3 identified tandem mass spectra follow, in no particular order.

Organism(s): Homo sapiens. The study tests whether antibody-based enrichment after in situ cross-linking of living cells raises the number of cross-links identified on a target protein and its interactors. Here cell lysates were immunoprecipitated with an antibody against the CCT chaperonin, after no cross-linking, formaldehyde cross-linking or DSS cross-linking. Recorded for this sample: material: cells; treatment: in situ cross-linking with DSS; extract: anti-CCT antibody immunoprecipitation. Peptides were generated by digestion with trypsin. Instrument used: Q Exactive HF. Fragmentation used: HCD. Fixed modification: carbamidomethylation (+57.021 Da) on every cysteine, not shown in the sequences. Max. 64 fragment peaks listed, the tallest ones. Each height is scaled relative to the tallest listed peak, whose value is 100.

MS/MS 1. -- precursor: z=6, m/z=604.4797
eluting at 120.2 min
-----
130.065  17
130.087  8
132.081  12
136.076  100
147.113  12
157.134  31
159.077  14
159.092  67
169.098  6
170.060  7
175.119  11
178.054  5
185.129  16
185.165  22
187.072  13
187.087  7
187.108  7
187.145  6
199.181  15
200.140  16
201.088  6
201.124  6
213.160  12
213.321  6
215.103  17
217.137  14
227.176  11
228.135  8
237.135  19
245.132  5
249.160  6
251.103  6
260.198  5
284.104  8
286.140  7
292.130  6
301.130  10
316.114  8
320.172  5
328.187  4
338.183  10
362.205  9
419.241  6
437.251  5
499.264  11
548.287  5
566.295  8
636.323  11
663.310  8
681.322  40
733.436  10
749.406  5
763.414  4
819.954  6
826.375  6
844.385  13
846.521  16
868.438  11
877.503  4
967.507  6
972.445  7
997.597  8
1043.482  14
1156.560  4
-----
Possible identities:
#1 VHTVEDYQAIVDAEWNILYDKLEKIHHSGAK: confident, 98%
Modifications: none
Protein match: T-complex protein 1 subunit eta (CCT7, Q99832)
Organism: Homo sapiens
Peak labels: imm. Y 136.076 | imm. W 159.092 | b6 681.322 | internal-AI-CO 157.134 | internal-IV-CO 185.165 | b2 237.135 | internal-VD 215.103 | y2-H2O 200.140 | internal-AI 185.129 | internal-IL-CO 199.181 | b9 1043.482 | internal-DA-CO 159.077 | b7 844.385 | internal-DA 187.072 | internal-IV 213.160 | y1 147.113 | y6 636.323 | internal-IL 227.176 | y5 499.264 | b3 338.183 | internal-WN 301.130 | y4 362.205 | y1-NH3 130.087 | internal-DAE 316.114 | b5 566.295 | b6-H2O 663.310 | internal-NI 228.135 | internal-VD-CO 187.108 | b8 972.445 | internal-VDA 286.140 | b4-H2O 419.241 | y2-NH3 201.124 | internal-YQ 292.130 | b7-H2O 826.375 | internal-AE 201.088 | y14++ 819.954 | b4 437.251 | b3-H2O 320.172 | b5-H2O 548.287 | y7 749.406 | b10 1156.560 | y8 877.503 | internal-IVD 328.187 | y13++ 763.414

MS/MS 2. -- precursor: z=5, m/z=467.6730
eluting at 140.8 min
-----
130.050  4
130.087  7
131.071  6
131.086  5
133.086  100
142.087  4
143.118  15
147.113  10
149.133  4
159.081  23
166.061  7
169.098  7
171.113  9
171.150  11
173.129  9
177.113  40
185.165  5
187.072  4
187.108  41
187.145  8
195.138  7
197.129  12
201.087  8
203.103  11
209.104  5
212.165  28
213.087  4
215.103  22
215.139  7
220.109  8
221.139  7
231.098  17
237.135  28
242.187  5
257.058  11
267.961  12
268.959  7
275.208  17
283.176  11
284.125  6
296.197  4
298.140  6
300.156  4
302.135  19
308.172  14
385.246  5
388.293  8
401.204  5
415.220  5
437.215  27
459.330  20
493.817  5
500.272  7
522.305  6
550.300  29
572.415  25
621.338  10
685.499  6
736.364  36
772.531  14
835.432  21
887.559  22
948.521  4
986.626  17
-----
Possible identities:
#1 VHAELADVLTEAVVDSILAIKK: confident, 99%
Modifications: none
Protein match: T-complex protein 1 subunit zeta (CCT6A, P40227)
Organism: Homo sapiens
Peak labels: b7 736.364 | b5 550.300 | b2 237.135 | b4 437.215 | y5 572.415 | y8 887.559 | b8 835.432 | y4 459.330 | internal-TEA 302.135 | y9 986.626 | y2 275.208 | y7 772.531 | b3 308.172 | b6 621.338 | y1 147.113 | y3 388.293 | y1-NH3 130.087 | a5 522.305 | y6 685.499 | internal-TEA-H2O 284.125 | internal-TEAV 401.204 | internal-LTEA 415.220 | internal-SILA 385.246 | y9++ 493.817 | b9 948.521 | internal-LAD 300.156

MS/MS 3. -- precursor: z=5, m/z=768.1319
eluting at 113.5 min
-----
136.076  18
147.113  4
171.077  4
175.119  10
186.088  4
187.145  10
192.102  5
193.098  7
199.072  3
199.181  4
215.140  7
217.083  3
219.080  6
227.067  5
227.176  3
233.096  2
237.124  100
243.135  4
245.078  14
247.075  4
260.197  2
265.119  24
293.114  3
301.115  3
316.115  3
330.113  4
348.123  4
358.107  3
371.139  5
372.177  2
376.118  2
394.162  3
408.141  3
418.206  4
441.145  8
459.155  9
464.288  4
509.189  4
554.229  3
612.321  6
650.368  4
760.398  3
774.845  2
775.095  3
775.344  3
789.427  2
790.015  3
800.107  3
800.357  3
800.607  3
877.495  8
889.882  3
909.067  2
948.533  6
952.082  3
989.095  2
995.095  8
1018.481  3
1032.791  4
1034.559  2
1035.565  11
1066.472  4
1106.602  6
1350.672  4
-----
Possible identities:
#1 TYEDMTLEELEDHEDEFNEEDERAIEMYRR: fairly confident, 90%
Modifications: none
Protein match: Phosducin-like protein 3 (PDCL3, Q9H2J4)
Organism: Homo sapiens
Peak labels: a2 237.124 | b2 265.119 | imm. Y 136.076 | internal-ED 245.078 | y1 175.119 | internal-TL-CO 187.145 | y23+++ 995.095 | internal-TL 215.140 | internal-DM-CO 219.080 | y9++ 612.321 | internal-ED-H2O 227.067 | internal-DMT 348.123 | y24+++ 1032.791 | y25+++ 1066.472 | internal-DMT-H2O 330.113 | internal-DM 247.075 | b4 509.189 | internal-LE 243.135 | internal-EDM-H2O 358.107 | b3 394.162 | y22+++ 952.082 | y18+++ 790.015 | internal-YE 293.114 | internal-YED 408.141 | internal-ED-CO 217.083 | y21+++ 909.067 | internal-LEE 372.177 | internal-MT 233.096 | internal-EDM 376.118